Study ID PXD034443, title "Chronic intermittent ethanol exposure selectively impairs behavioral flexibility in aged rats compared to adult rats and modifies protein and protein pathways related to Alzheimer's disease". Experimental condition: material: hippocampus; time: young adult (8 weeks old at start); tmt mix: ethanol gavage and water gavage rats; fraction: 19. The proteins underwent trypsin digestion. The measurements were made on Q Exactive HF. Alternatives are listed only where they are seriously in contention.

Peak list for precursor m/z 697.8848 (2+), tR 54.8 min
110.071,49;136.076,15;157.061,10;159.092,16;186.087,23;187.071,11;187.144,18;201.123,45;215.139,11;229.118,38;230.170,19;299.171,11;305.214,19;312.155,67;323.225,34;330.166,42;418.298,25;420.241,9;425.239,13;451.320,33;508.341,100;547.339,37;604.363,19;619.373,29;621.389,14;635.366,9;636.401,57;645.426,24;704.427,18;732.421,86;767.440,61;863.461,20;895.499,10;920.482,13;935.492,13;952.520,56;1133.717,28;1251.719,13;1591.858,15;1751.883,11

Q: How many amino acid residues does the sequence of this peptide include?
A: Number of residues: 10.

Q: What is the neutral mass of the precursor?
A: It comes to 1393.755 Da, via (m/z − 1.00728) × 2.

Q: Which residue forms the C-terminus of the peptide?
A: Lysine, K.

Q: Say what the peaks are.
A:
  451.320 y1 +K(+304.21)
  508.341 y2 +G
  636.401 y3 +Q
  767.440 y4 +M
  895.499 y5 +Q
  952.520 y6 +G
  229.118 b2 +DL
  330.166 b3 +T
  619.373 y3-NH3
  935.492 y6-NH3
  312.155 b3-H2O
  425.239 b4-H2O
  201.123 a2
  186.087 internal-GQ
  187.144 internal-LT-CO
  215.139 internal-LT
  299.171 internal-IGQ
  305.214 tag ion

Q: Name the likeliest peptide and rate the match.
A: DLTIGQMQGK(+304.21)
Assignment confidence: confident, 99%

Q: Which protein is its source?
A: Protein phosphatase methylesterase 1 (Ppme1, Q4FZT2), residues 329 to 338.

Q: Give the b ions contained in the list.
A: b2 and b3.

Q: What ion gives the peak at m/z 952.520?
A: What appears at m/z 952.520 is y6, namely the last 6 residues (GQMQGK), charge 1+.

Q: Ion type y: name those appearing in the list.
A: y1, y2, y3, y4, y5 and y6.